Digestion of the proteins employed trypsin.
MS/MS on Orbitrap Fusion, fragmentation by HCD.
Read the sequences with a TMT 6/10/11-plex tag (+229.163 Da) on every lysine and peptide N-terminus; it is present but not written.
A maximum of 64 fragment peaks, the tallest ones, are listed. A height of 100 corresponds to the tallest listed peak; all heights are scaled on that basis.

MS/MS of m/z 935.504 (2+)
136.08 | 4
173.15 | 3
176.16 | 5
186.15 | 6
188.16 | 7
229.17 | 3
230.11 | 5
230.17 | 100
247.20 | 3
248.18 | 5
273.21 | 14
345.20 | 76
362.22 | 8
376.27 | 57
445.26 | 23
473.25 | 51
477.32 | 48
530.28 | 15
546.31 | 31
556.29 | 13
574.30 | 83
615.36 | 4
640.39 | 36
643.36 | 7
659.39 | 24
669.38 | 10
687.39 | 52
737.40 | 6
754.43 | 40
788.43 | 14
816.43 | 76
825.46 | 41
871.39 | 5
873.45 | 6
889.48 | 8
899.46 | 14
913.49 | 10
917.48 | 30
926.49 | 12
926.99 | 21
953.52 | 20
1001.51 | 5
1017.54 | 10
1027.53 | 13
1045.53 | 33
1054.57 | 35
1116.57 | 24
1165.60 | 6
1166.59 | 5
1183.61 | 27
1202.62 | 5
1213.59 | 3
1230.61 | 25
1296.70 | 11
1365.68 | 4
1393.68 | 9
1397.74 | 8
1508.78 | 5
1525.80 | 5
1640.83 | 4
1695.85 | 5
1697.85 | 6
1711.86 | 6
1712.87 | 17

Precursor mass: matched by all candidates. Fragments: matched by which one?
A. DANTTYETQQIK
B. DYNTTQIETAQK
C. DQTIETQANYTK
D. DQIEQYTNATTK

The answer is C. Matching the b and y ions to the spectrum gives 4 for A, 3 for B, 21 for C and 7 for D.

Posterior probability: 0.99
Ion assignments: y1 +K at 376.27; y2 +T at 477.32; y3 +Y at 640.39; y4 +N at 754.43; y5 +A at 825.46; y6 +Q at 953.52; y7 +T at 1054.57; y8 +E at 1183.61; y9 +I at 1296.70; y10 +T at 1397.74; y11 +Q at 1525.80; b1 +D at 345.20; b2 +Q at 473.25; b3 +T at 574.30; b4 +I at 687.39; b5 +E at 816.43; b6 +T at 917.48; b7 +Q at 1045.53; b8 +A at 1116.57; b9 +N at 1230.61; b10 +Y at 1393.68; y4-17 at 737.40; y8-18 at 1165.60; y8-17 at 1166.59; y11-17 at 1508.78; b3-18 at 556.29; b4-18 at 669.38; b6-18 at 899.46; b7-18 at 1027.53; b9-17 at 1213.59; a2 at 445.26; a3 at 546.31; a4 at 659.39; a5 at 788.43; a6 at 889.48; a7 at 1017.54; a9 at 1202.62; a10 at 1365.68; precursor-18^2 at 926.49; precursor-17^2 at 926.99; internal-QT at 230.11; imm. Y at 136.08; whole tag at 230.17